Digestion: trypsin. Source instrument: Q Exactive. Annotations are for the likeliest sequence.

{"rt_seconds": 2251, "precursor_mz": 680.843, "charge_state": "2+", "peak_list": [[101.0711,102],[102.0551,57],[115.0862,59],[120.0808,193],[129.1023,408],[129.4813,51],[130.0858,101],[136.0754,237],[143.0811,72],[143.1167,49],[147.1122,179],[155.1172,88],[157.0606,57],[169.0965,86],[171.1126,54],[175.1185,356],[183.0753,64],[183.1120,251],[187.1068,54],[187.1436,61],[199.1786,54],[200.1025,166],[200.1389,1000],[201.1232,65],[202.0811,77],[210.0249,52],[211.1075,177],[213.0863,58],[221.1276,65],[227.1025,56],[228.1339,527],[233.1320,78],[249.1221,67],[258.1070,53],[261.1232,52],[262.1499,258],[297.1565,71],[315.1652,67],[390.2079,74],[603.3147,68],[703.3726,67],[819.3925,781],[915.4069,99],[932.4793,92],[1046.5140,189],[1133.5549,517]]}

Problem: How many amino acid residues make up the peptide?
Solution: The peptide has 13 residues.

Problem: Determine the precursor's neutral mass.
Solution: The expression (m/z − 1.00728) × 2 evaluates to 1359.671 Da.

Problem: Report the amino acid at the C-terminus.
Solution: Arginine, symbol R.

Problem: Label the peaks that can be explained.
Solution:
175.1185  y1
390.2079  y4
603.3147  y6
819.3925  y8
932.4793  y9
1046.5140  y10
1133.5549  y11
228.1339  b2
315.1652  b3
211.1075  b2-NH3
297.1565  b3-H2O
200.1389  a2
169.0965  internal VS-H2O
183.1120  internal LS-H2O
187.1068  internal VS
201.1232  internal LS
202.0811  internal SN
102.0551  immonium E

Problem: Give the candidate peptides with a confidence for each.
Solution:
* NLSNISENVSGAR - 99%